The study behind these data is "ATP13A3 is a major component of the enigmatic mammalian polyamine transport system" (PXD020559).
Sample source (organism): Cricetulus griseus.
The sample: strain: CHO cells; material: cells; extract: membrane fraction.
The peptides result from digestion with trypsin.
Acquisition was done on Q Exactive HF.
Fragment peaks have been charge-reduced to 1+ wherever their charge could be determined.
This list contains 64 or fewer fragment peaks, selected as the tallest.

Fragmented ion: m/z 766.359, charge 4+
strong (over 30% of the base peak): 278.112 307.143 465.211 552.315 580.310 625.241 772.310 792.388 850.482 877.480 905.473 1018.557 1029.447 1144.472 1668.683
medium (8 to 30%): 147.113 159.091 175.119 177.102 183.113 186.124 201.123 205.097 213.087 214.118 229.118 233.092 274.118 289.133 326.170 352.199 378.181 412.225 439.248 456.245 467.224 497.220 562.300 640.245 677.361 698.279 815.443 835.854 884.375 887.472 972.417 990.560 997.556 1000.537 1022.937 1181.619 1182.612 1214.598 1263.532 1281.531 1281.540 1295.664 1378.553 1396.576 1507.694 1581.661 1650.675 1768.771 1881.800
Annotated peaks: 905.47 = b8, 1018.56 = b9, 1029.45 = y9, 580.31 = b5, 1144.47 = y10, 625.24 = y5, 307.14 = y2, 1668.68 = y14, 772.31 = y6, 278.11 = int(YN), 792.39 = b7, 465.21 = y4, 552.32 = a5, 877.48 = a8, 1281.53 = y11, 1881.80 = y16, 326.17 = int(PDL), 378.18 = y3, 1295.66 = b11, 1650.68 = y14-H2O, 147.11 = y1, 1581.66 = y13, 201.12 = a2, 159.09 = Imm-W, 467.22 = int(DTLH), 352.20 = int(TLH), 213.09 = int(PD), 1182.61 = b10 13C, 229.12 = b2, 990.56 = a9, 186.12 = int(NV-CO), 1378.55 = y12-NH3, 1000.54 = b9-H2O, 1263.53 = y11-H2O, 1181.62 = b10, 677.36 = b6, 274.12 = int(SW), 884.38 = y15²⁺, 214.12 = int(NV), 289.13 = y2-H2O, 972.42 = y8, 1022.94 = y17²⁺, 562.30 = b5-H2O, 887.47 = b8-H2O
First choice: LDTLHPDLIYNVSWNHN[Deamidated]GSLFC[Carbamidomethyl]SAC[Carbamidomethyl]K
Confidence in the match: high
Formula: C135H200N36O42S2
Intensity explained: 80%
Protein: Coronin (Coro1b, G3I3Z5)
Location: 171-196
Protein's organism: Cricetulus griseus
Observed mass: 3061.407 Da
Order not shown by the fragments: L1-D2, T3-H5, W14-N15, S19-L20